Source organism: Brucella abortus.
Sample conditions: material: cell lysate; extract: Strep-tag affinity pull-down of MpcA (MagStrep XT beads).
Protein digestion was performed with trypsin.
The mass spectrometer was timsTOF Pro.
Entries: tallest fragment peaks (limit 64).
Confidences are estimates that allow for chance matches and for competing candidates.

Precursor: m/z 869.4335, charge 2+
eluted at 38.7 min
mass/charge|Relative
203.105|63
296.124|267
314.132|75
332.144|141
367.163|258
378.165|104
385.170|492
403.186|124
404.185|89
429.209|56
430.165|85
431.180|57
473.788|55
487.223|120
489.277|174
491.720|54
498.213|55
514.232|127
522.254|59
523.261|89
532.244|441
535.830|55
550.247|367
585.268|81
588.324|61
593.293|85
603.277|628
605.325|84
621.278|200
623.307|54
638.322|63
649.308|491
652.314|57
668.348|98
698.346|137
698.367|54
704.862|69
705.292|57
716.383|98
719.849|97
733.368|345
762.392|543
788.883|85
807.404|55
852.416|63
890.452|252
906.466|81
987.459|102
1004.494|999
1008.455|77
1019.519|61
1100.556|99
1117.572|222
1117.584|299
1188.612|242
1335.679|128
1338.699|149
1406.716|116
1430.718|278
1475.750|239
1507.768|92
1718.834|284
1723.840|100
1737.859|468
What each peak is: 489.277 [y5]; 649.308 [y6 +C(cam)]; 762.392 [y7 +L]; 890.452 [y8 +Q]; 1004.494 [y9 +N]; 1117.572 [y10 +I]; 1188.612 [y11 +A]; 1335.679 [y12 +F]; 668.348 [y12(2+)]; 1406.716 [y13 +A]; 1507.768 [y14 +T]; 332.144 [b3 +ETT]; 403.186 [b4 +A]; 550.247 [b5 +F]; 621.278 [b6 +A]; 987.459 [y9-NH3]; 1100.556 [y10-NH3]; 314.132 [b3-H2O]; 385.170 [b4-H2O]; 532.244 [b5-H2O]; 603.277 [b6-H2O]; 203.105 [a2]; 522.254 [a5]; 593.293 [a6]; 1737.859 [p]
Proposed peptides:
1. ETTAFAINQLC(cam)GSGLR	high
Elemental formula: C73H120N22O25S | Monoisotopic mass: 1736.8516 Da | Mass error: +0.5 ppm | Bond coverage: 10 of 15 | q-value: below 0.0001